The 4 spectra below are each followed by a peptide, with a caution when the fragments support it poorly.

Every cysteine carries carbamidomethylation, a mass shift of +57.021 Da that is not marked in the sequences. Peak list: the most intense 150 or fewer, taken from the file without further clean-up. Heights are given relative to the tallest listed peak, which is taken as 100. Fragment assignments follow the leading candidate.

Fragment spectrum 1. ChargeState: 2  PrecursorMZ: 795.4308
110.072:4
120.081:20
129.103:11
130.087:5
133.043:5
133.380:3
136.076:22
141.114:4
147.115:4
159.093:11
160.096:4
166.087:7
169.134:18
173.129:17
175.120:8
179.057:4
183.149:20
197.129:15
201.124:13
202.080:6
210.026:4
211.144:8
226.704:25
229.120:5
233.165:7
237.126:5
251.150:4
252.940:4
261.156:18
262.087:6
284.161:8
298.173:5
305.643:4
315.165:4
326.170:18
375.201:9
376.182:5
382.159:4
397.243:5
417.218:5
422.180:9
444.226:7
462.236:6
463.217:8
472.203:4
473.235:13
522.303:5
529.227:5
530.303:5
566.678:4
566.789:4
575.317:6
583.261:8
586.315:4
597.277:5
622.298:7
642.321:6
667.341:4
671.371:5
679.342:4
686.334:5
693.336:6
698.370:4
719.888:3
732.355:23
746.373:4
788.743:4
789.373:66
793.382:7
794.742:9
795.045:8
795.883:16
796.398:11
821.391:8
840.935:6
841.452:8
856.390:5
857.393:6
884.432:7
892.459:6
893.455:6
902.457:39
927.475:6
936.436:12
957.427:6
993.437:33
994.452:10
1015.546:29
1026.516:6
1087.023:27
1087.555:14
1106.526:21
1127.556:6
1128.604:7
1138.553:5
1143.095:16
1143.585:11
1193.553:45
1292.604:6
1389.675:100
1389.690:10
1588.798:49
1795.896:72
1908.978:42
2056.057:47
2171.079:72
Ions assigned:
120.081	immonium F
129.103	y1-H2O
130.087	y1-NH3
147.115	y1
233.165	a2
261.156	b2
315.165	internal NSL
375.201	b3
376.182	y3
444.226	b4-H2O
462.236	b4
463.217	y4
575.317	b5
671.371	b6-NH3
732.355	y7
789.373	y8
884.432	y9-H2O
902.457	y9
1015.546	y10
1128.604	y11
Match: LFNSLLLGPTASNN[Deamidated]K (50%); or LFNSLLLGPTASN[Deamidated]NK (50%)
Observed mass: 1588.847 Da

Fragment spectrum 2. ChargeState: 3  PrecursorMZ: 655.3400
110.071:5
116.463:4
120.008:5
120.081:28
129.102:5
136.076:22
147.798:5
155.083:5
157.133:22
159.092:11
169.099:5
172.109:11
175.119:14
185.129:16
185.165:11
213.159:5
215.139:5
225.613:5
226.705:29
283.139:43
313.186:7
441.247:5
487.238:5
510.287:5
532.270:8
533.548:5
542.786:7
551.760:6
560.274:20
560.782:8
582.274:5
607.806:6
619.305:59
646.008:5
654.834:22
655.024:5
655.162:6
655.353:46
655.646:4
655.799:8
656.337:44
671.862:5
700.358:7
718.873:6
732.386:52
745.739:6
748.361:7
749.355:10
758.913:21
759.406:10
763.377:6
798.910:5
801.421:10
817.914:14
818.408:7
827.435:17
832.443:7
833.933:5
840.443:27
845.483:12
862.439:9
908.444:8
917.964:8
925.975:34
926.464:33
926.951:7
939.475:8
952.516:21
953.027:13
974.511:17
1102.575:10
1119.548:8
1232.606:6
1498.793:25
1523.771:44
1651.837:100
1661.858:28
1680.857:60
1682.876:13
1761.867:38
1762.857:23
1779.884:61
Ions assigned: no ion series assigned
Match: no confident match
Observed mass: 1962.998 Da

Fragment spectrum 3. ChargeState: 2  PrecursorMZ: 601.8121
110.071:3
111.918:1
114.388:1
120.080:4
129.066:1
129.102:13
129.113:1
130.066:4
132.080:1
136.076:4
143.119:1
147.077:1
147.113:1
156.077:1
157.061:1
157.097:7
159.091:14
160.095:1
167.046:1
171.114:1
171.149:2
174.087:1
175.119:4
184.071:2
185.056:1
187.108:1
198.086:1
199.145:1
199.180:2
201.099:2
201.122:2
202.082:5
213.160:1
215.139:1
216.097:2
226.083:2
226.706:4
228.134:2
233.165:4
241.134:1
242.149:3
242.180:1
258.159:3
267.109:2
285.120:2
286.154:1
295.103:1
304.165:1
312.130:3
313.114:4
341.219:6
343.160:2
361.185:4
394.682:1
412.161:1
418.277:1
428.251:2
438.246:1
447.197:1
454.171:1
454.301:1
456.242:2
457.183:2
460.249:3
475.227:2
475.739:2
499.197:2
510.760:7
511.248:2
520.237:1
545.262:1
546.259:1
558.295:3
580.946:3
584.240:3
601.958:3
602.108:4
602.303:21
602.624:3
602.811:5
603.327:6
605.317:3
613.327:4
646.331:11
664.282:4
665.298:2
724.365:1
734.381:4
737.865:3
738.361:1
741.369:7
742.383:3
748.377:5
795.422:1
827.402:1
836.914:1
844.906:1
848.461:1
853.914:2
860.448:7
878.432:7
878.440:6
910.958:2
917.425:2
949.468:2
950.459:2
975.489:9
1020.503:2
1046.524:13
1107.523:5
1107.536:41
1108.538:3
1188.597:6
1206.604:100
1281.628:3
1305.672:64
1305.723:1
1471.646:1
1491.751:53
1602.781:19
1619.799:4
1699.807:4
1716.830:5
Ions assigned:
129.102	a2
129.113	immonium R
157.097	b2
159.091	immonium W
160.095	immonium W 13C
175.119	y1
228.134	b3
286.154	y2-H2O
304.165	y2
343.160	b4
361.185	y3
428.251	a5
456.242	b5
460.249	y4
646.331	y5
975.489	y8
1046.524	y9
Match: GVADLTWVGER (95%)
Calculated monoisotopic mass: 1201.6091 Da; Observed mass: 1201.610 Da

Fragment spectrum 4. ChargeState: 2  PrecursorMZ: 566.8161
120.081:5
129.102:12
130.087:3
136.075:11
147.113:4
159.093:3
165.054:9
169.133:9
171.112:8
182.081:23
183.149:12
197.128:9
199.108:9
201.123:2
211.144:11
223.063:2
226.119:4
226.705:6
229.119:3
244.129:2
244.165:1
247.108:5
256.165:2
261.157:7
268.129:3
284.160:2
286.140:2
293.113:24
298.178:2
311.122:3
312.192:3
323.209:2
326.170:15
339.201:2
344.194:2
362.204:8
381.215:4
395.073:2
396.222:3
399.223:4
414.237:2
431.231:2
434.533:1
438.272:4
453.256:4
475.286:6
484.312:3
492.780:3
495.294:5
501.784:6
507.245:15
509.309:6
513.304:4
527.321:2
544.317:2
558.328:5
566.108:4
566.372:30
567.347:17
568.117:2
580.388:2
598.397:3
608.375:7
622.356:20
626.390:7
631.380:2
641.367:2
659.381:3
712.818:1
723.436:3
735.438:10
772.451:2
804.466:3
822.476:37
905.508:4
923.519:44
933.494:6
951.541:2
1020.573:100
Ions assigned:
136.075	immonium Y
171.112	b2
182.081	y1
293.113	y2-H2O
311.122	y2
323.209	b4-H2O
507.245	y4
509.309	b6-H2O
527.321	b6
608.375	b7-H2O
626.390	b7
723.436	b8
951.541	b10
Match: LGLGSVVPVEY (99%)
Calculated monoisotopic mass: 1131.6176 Da; Observed mass: 1131.618 Da

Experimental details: Species of origin: Homo sapiens. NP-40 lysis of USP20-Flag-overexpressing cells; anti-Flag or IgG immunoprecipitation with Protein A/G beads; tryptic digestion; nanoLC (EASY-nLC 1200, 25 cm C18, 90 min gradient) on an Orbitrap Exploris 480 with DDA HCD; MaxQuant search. The protein sample was treated with trypsin for digestion. Spectra were acquired on Orbitrap Exploris 480. Charge deconvolution was applied to those fragments whose charge was readable.